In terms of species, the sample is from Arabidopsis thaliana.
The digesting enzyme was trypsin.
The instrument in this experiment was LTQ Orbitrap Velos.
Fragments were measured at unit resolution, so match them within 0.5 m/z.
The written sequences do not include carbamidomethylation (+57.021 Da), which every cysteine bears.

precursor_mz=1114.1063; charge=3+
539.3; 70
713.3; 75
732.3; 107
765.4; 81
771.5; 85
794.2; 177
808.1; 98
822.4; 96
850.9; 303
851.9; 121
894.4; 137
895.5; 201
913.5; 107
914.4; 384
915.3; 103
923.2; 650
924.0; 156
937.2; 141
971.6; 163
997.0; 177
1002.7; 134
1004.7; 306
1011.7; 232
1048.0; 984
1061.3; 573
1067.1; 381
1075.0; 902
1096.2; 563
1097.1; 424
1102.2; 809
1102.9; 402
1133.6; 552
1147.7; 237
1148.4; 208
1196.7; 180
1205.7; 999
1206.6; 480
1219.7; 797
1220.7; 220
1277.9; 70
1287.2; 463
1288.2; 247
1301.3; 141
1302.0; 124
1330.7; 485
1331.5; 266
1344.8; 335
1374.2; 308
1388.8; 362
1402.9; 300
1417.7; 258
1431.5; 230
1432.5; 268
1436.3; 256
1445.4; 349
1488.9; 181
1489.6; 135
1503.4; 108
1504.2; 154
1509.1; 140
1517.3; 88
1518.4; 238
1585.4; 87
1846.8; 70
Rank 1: GSYGS(fo)GGSSYGSGGGSYGSGGGGGGHGSYGSGSSSGGYR (confidence 0.30); (fo)-GSYGSGGSSYGSGGGSYGSGGGGGGHGSYGSGSSSGGYR (confidence 0.20); GS(fo)YGSGGSSYGSGGGSYGSGGGGGGHGSYGSGSSSGGYR (confidence 0.20); GSYGSGGS(fo)SYGSGGGSYGSGGGGGGHGSYGSGSSSGGYR (confidence 0.05)
Too few site-determining ions to place the modification firmly.
Neutral mass: 3339.297 Da
Ion assignments for the first candidate:
- y5, 539.3
- y7, 713.3
- y17(2+), 765.4
- y19(2+), 822.4
- y20(2+), 850.9
- y21(2+), 894.4
- y10, 914.4
- y10 iso1, 915.3
- y22(2+), 923.2
- y23(2+), 1004.7
- y24(2+), 1048.0
- y27(2+), 1133.6
- y29(2+), 1205.7
- y30(2+), 1287.2
- y31(2+), 1330.7
- y32(2+), 1374.2
- y33(2+), 1402.9
- y34(2+), 1431.5
- b35-H2O(2+), 1436.3
- b35(2+), 1445.4
- y35(2+), 1488.9
- y36(2+), 1517.3